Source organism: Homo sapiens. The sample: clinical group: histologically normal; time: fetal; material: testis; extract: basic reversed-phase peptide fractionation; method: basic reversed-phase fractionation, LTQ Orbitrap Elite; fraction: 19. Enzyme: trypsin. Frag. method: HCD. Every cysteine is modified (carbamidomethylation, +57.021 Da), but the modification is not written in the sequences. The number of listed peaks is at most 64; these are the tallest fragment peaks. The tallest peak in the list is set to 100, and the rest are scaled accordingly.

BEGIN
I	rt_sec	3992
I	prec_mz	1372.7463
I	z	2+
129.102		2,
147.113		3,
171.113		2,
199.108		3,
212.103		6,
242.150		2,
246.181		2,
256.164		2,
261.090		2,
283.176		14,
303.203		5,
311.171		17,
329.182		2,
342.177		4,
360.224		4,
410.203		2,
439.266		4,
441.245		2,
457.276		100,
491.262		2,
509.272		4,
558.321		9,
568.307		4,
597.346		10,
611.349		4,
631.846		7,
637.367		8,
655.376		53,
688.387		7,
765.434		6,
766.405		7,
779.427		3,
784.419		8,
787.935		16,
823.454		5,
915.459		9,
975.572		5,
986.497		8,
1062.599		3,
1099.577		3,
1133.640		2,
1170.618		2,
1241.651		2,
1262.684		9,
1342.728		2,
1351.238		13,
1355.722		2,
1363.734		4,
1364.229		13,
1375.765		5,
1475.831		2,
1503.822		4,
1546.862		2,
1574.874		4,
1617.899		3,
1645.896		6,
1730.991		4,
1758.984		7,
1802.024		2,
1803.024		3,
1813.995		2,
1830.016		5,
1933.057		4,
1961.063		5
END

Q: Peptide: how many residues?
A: Peptide length = 27 residues.

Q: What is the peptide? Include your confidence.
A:
- (+43.01)-GLQVRPAPLSAELQAALAMEPTPGGVK | secure

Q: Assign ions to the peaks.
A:
| m/z | ion |
|---|---|
| 129.10 | y(1)-18 |
| 147.11 | y(1) |
| 171.11 | int(PT-28) |
| 199.11 | int(PT) |
| 212.10 | int(PGG) |
| 242.15 | int(LQ) |
| 246.18 | y(2) |
| 256.16 | int(AAL) |
| 261.09 | int(ME) |
| 303.20 | y(3) |
| 311.17 | int(PGGV) |
| 342.18 | b(3) |
| 360.22 | y(4) |
| 410.20 | int(PTPGG) |
| 441.25 | b(4) |
| 457.28 | y(5) |
| 509.27 | int(PTPGGV) |
| 558.32 | y(6) |
| 597.35 | b(5) |
| 637.37 | y(7)-18 |
| 655.38 | y(7) |
| 688.39 | b(13)^2 |
| 765.43 | b(7) |
| 766.41 | y(8)-18 |
| 779.43 | b(15)-17^2 |
| 784.42 | y(8) |
| 787.94 | b(15)^2 |
| 823.45 | b(16)^2 |
| 915.46 | y(9) |
| 975.57 | b(9) |
| 986.50 | y(10) |
| 1062.60 | b(10) |
| 1099.58 | y(11) |
| 1133.64 | b(11) |
| 1170.62 | y(12) |
| 1241.65 | y(13) |
| 1262.68 | b(12) |
| 1363.73 | parent-18^2 |
| 1364.23 | parent-17^2 |
| 1375.77 | b(13) |
| 1475.83 | a(14) |
| 1503.82 | b(14) |
| 1546.86 | a(15) |
| 1574.87 | b(15) |
| 1617.90 | a(16) |
| 1645.90 | b(16) |
| 1730.99 | a(17) |
| 1758.98 | b(17) |
| 1802.02 | a(18) |
| 1803.02 | a(18)+i |
| 1830.02 | b(18) |
| 1933.06 | a(19) |
| 1961.06 | b(19) |

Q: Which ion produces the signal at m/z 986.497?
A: The peak at m/z 986.497 comes from y(10), that is, the last 10 residues (AMEPTPGGVK), charge 1+.

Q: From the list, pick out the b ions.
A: b3, b4, b5, b7, b9, b10, b11, b12, b13, b14, b15, b16, b17, b18 and b19.

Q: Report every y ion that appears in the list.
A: y1, y2, y3, y4, y5, y6, y7, y8, y9, y10, y11, y12 and y13.

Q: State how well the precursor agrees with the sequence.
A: Calculated m/z 1372.7418 implies an error of +3.3 ppm.